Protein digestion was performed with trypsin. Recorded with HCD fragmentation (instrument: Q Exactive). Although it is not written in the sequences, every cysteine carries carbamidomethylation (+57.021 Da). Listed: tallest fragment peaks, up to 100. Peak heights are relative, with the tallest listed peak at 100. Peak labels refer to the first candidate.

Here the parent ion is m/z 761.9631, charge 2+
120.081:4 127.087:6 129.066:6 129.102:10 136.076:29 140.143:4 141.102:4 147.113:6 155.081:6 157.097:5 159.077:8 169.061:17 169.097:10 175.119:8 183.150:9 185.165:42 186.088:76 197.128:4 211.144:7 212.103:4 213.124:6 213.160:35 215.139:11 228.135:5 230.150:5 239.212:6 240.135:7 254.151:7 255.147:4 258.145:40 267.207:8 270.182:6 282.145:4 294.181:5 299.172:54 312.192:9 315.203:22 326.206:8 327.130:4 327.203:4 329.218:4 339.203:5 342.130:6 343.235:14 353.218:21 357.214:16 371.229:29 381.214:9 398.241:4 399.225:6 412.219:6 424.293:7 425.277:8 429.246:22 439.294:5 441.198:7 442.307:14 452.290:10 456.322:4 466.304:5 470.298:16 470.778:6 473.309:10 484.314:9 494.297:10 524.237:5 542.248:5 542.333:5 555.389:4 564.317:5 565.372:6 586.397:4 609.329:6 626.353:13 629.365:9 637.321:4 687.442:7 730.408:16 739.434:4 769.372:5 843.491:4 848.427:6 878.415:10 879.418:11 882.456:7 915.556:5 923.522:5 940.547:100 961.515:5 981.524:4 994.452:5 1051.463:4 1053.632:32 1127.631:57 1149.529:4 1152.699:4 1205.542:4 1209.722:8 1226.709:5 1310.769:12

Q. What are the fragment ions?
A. 129.102 -> y1-18 | 147.113 -> y1 | 185.165 -> a2 | 213.160 -> b2 | 240.135 -> int. TGV-18 | 258.145 -> int. TGV | 270.182 -> int. GVL | 294.181 -> int. PIT-18 | 312.192 -> int. PIT | 315.203 -> y3 | 343.235 -> a4 | 353.218 -> b4-18 | 371.229 -> b4 | 399.225 -> int. PITS | 412.219 -> y4-17 | 425.277 -> int. LPIT | 429.246 -> y4 | 452.290 -> b5-18 | 470.298 -> b5 | 470.778 -> y9(2+) | 542.333 -> y5 | 565.372 -> b6-18 | 626.353 -> int. PITSIN | 629.365 -> y6 | 730.408 -> y7 | 843.491 -> y8 | 923.522 -> y9-17 | 940.547 -> y9 | 1053.632 -> y10 | 1152.699 -> y11 | 1209.722 -> y12 | 1310.769 -> y13

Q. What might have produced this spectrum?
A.
1. VLTGVLPITSINPAK [confident, 99%]

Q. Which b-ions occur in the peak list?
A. b2, b4 and b5.

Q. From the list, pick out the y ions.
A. y1, y3, y4, y5, y6, y7, y8, y9, y10, y11, y12 and y13.